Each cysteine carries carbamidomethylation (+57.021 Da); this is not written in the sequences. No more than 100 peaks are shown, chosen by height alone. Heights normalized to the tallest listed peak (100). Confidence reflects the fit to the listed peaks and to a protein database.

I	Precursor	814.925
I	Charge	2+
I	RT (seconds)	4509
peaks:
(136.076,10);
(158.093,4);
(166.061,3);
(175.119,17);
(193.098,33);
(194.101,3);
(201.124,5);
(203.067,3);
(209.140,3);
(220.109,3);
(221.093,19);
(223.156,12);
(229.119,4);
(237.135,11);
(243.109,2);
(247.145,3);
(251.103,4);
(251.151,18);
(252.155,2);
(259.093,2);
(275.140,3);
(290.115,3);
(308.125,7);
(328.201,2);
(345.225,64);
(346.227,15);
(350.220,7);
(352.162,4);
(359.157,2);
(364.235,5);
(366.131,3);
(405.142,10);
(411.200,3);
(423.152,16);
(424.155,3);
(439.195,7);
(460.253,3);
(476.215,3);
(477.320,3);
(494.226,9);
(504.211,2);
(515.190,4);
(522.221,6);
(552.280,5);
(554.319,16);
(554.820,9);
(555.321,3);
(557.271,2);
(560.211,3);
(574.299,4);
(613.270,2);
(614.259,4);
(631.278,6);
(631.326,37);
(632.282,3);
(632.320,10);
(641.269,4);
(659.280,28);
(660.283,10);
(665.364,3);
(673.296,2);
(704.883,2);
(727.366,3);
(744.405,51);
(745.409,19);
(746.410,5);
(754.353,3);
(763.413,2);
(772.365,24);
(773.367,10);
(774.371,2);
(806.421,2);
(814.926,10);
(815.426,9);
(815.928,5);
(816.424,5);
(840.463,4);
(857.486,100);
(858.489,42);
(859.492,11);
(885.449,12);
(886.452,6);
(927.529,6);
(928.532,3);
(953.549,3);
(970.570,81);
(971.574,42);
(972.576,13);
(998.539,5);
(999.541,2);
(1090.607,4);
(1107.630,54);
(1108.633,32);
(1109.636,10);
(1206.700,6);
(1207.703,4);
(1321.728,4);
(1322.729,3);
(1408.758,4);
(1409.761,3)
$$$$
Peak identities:
136.076	Y immonium
158.093	y1-NH3
175.119	y1
193.098	a2
194.101	a2 isotope
203.067	int(SD)
209.140	int(VH-CO)
221.093	b2
223.156	int(HL-CO)
237.135	int(VH)
251.103	int(YS)
251.151	int(HL)
252.155	int(HL) isotope
290.115	b3-H2O
308.125	b3
328.201	y3-NH3
345.225	y3
346.227	y3 isotope
350.220	int(VHL)
352.162	int(DVH)
364.235	int(HLL)
366.131	int(YSD)
405.142	b4-H2O
423.152	b4
424.155	b4 isotope
439.195	int(SDVH)
460.253	y4
477.320	int(HLLL)
494.226	a5
504.211	b5-H2O
522.221	b5
554.319	y10++
554.820	y10++ isotope
555.321	y10++ 2nd isotope
557.271	y5-NH3
574.299	y5
641.269	b6-H2O
659.280	b6
660.283	b6 isotope
704.883	y13++
744.405	y7
745.409	y7 isotope
746.410	y7 2nd isotope
754.353	b7-H2O
772.365	b7
773.367	b7 isotope
774.371	b7 2nd isotope
814.926	precursor++
815.426	precursor++ isotope
815.928	precursor++ 2nd isotope
816.424	precursor++ 3rd isotope
840.463	y8-NH3
857.486	y8
858.489	y8 isotope
859.492	y8 2nd isotope
885.449	b8
886.452	b8 isotope
953.549	y9-NH3
970.570	y9
971.574	y9 isotope
972.576	y9 2nd isotope
998.539	b9
999.541	b9 isotope
1090.607	y10-NH3
1107.630	y10
1108.633	y10 isotope
1109.636	y10 2nd isotope
1206.700	y11
1207.703	y11 isotope
1321.728	y12
1322.729	y12 isotope
1408.758	y13
1409.761	y13 isotope
Match: GYSDVHLLLGNDGLR
Est. probability: 99%
Alternatives: none found
Mods: none | Intensity explained: 88% | Backbone bonds with an ion: 12 of 14 | Cleavage: one end was not made by the enzyme

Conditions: Protease for the digest: trypsin. Data were collected with HCD fragmentation on Orbitrap Fusion Lumos.